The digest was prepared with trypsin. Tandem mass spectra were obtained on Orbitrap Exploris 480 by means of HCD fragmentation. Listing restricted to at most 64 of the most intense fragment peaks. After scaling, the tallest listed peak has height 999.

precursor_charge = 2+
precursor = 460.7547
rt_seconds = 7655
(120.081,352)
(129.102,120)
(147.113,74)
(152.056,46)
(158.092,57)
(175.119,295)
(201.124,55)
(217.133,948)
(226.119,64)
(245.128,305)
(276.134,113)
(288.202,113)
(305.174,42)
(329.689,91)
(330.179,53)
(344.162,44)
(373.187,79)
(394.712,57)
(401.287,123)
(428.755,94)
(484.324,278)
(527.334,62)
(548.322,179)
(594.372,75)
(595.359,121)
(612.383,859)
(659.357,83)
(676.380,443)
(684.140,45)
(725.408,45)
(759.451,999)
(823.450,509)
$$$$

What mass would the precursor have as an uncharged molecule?
First m/z − 1.00728, then × 2: 919.495 Da.

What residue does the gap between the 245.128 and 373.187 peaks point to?
Delta = 128.059; match: glutamine (Q) (residue mass 128.059).

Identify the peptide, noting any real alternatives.
PFQM(+15.99)LLR (99%)

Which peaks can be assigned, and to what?
175.119: y1, 288.202: y2, 401.287: y3, 548.322: y4, 676.380: y5, 823.450: y6, 245.128: b2, 373.187: b3, 158.092: y1-17, 484.324: y4-64, 612.383: y5-64, 659.357: y5-17, 330.179: y5-17^2, 759.451: y6-64, 217.133: a2, 428.755: prec-64^2, 276.134: int. FQ, 120.081: imm. F